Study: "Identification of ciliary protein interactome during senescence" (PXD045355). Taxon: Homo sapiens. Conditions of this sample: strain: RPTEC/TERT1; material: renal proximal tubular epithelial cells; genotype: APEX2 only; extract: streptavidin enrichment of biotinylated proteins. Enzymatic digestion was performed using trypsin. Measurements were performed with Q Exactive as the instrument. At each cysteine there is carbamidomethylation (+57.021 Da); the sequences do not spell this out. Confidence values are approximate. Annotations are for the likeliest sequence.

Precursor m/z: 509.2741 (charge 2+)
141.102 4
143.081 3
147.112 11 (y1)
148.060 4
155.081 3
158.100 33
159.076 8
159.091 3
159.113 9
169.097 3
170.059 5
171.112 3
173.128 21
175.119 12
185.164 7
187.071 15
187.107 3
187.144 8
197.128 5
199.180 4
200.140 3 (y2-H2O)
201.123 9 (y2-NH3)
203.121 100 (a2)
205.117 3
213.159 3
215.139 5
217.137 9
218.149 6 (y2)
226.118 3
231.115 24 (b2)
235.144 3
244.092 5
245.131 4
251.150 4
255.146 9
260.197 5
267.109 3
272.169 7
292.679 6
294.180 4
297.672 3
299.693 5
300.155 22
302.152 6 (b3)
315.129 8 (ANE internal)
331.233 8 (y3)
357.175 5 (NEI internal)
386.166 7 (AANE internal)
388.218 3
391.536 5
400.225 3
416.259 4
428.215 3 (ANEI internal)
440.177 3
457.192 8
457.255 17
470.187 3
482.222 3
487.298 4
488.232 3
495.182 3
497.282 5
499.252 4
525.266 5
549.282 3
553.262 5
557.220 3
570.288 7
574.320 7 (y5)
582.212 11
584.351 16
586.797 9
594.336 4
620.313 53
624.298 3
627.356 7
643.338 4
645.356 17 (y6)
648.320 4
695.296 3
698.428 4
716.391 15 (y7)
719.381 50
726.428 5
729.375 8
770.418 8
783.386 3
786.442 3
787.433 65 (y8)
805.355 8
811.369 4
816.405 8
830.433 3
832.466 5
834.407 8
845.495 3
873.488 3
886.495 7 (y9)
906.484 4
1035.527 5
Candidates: {"MVAAANEIAK": "99%"}
PTMs: none
Calculated mass: 1016.5325 Da
Explained intensity: 34%
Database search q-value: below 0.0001
Protein match: MAP7 domain-containing protein 3 (MAP7D3, Q8IWC1)
Protein positions: 23-32
Taxon: Homo sapiens
Neutral mass: 1016.534 Da